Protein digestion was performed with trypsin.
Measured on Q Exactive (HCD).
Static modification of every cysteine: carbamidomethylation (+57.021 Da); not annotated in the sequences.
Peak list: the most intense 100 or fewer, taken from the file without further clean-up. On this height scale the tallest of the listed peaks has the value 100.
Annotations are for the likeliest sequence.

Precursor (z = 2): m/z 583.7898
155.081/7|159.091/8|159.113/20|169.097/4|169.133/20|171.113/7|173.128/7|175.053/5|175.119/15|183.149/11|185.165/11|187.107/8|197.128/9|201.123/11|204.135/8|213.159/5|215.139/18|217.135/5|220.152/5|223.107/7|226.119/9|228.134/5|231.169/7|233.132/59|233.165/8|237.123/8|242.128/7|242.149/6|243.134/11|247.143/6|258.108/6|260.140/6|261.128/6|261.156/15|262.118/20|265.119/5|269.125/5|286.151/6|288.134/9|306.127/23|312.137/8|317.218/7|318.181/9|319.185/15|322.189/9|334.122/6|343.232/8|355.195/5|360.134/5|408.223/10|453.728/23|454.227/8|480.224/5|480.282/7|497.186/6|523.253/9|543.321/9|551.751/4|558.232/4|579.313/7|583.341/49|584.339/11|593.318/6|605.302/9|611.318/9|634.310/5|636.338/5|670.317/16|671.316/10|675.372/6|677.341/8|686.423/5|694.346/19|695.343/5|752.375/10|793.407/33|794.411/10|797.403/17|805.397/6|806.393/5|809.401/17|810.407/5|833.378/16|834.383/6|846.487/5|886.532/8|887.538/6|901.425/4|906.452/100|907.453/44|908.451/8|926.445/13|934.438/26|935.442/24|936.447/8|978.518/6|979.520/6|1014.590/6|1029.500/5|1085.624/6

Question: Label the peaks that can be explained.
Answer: {"175.119": "y(1)", "197.128": "b(2)-CH4SO", "233.132": "a(2)", "261.128": "b(2)", "262.118": "internal GFG", "453.728": "y(8)++", "454.227": "y(8)++ M+1", "605.302": "y(5)", "752.375": "y(6)", "809.401": "y(7)", "810.407": "y(7) M+1", "906.452": "y(8)", "907.453": "y(8) M+1", "908.451": "y(8) M+2"}

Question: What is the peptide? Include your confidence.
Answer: M[Oxidation]LPGFGELMR (prob. 98%)
Probable co-eluting peptide: AGLEWMYIGK, charge 2, m/z 584.30; its peaks: y(2) 204.135, b(3) 242.149, y(3) 317.218, y(4) 480.282, y(6) 797.403, y(7) 926.445